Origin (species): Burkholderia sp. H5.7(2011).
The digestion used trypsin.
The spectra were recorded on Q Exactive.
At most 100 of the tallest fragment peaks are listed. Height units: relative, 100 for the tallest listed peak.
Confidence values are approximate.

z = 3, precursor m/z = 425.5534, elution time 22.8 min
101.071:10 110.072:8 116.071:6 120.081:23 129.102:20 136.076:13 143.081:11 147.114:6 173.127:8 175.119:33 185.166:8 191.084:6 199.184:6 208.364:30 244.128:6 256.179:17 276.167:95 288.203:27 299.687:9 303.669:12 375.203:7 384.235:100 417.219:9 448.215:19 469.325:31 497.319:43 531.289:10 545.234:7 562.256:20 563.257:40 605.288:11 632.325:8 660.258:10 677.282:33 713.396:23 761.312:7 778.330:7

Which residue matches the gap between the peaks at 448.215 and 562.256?
The difference is 114.041, which corresponds to asparagine (N), residue mass 114.043.

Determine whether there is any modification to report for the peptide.
Nope.

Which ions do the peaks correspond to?
- immonium Q, 101.071
- b2-NH3²⁺, 120.081
- y1, 175.119
- b2, 256.179
- y2, 276.167
- b5²⁺, 299.687
- b3, 384.235
- y4, 448.215
- a4, 469.325
- b4, 497.319
- y5-NH3, 545.234
- y5, 562.256
- y6-NH3, 660.258
- y6, 677.282
- b6, 713.396
- y7-NH3, 761.312
- y7, 778.330

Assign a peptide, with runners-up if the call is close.
RVQITDNGDTR [99%]

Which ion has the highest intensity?
That's b3 at m/z 384.235, in other words the first 3 residues (RVQ), charge 1+.

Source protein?
DNA-directed RNA polymerase subunit beta' (rpoC, A0A2S8I1R0, Burkholderia cepacia), residues 1269 to 1279; the same sequence is also encoded elsewhere (other genes: 1).

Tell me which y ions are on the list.
y1, y2, y4, y5, y6 and y7.

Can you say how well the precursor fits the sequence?
Referenced to the computed m/z of 425.5531, the error is +0.7 ppm.